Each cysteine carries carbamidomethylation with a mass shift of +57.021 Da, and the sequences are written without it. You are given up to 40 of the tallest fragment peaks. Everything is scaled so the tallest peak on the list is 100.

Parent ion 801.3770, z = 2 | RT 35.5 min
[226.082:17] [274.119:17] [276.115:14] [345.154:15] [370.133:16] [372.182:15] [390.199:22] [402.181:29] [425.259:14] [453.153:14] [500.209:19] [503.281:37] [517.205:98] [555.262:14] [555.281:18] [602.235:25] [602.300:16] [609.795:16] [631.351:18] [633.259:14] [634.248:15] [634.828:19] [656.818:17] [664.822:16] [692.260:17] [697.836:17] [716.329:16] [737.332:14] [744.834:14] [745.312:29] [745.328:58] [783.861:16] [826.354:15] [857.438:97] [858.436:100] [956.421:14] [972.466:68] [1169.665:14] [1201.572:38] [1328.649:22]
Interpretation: ICQDIDPEQLQDK
Chance of being right: 0.99
Modifications: only the fixed ones; Matched intensity: 55%; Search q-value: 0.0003; Protein: Importin subunit beta-1 (KPNB1, Q14974); Residues: 157-169; Species: Homo sapiens; Termini: one end was not made by the enzyme
Explained peaks:
390.199 → y3
503.281 → y4
631.351 → y5
857.438 → y7
972.466 → y8
1328.649 → y11
664.822 → y11^2+
744.834 → y12^2+
274.119 → b2
402.181 → b3
517.205 → b4
745.312 → b6
372.182 → y3-H2O
858.436 → y7 M+1

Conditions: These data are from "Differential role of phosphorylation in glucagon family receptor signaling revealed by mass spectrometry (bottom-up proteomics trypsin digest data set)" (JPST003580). Derived from Homo sapiens. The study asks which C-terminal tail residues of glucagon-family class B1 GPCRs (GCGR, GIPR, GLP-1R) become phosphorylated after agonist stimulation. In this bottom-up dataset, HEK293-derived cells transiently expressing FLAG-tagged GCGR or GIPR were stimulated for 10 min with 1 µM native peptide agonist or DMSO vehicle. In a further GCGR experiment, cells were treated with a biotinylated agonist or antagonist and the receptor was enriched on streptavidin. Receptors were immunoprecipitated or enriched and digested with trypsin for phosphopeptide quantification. Sample details: strain: FreeStyle 293-F; material: cells; treatment: vehicle (DMSO); time: 10 min. Digestion protease: trypsin.